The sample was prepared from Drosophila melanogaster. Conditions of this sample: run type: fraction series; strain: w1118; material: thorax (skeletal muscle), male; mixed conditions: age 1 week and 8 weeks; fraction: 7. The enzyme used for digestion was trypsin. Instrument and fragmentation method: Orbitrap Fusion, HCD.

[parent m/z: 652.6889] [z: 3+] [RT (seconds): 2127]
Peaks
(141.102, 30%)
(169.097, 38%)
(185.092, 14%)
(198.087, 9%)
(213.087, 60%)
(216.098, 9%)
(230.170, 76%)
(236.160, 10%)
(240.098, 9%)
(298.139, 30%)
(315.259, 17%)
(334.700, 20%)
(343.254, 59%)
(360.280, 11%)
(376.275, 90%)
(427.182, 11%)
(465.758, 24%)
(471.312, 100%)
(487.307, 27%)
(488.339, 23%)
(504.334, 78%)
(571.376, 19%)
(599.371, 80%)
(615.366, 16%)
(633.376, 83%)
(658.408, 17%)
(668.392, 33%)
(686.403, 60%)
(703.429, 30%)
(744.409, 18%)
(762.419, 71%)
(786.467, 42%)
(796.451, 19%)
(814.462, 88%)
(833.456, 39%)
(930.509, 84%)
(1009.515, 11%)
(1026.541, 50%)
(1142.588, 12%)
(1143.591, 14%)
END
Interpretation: [TMT6plex]-LQQSQPDPAEEQK[TMT6plex] (prob. 99%)
Formula: C78[13C]8H140N20[15N]2O29
Theoretical neutral mass: 1955.0366 Da
Precursor mass error: +4.2 ppm
Explained intensity: 93%
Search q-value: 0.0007
Protein: RH17559p (Tom5, Q8IRD0)
Neutral mass: 1955.045 Da
Residues whose order the peaks leave open: P6-D7
Marked peaks: 376.275 y1, 504.334 y2, 633.376 y3, 762.419 y4, 833.456 y5, 930.509 y6, 465.758 y6(2+), 1142.588 y8, 343.254 b1, 471.312 b2, 599.371 b3, 686.403 b4, 814.462 b5, 1026.541 b7, 487.307 y2-17, 615.366 y3-18, 744.409 y4-18, 668.392 b4-18, 796.451 b5-18, 1009.515 b7-17, 315.259 a1, 571.376 a3, 658.408 a4, 786.467 a5, 141.102 PA-28 internal, 169.097 PA internal, 185.092 PD-28 internal, 198.087 QS-18 internal, 213.087 PD internal, 216.098 QS internal, 298.139 PAE internal, 427.182 PAEE internal, 230.170 tag ion, 1143.591 y8 iso1